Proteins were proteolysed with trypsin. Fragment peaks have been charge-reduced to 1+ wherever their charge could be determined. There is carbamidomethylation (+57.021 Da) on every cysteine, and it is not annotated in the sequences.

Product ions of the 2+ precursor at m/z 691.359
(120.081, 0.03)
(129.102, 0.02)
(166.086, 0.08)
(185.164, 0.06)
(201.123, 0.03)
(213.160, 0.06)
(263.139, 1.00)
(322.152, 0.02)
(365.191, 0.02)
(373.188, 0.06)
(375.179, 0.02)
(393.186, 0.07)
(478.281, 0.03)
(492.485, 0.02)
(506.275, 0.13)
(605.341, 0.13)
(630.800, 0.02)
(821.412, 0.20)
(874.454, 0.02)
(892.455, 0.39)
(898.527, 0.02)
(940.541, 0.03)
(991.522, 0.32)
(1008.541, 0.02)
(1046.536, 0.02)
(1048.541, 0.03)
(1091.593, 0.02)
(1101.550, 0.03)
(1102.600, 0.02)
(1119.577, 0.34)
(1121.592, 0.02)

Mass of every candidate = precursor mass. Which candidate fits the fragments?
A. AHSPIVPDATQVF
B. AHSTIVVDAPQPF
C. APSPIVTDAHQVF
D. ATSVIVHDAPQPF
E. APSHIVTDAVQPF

Answer: E

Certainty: 0.99
Ion assignments: y2 263.139, b9 892.455, b11 1119.577, b10 991.522, b8 821.412, b5 506.275, b6 605.341, y1 166.086, b4 393.186, int(IV) 213.160, y3-H2O 373.188, int(IV-CO) 185.164, a5 478.281, int(VT) 201.123, F immonium 120.081, b9-H2O 874.454, int(PSH) 322.152, a4 365.191, b4-H2O 375.179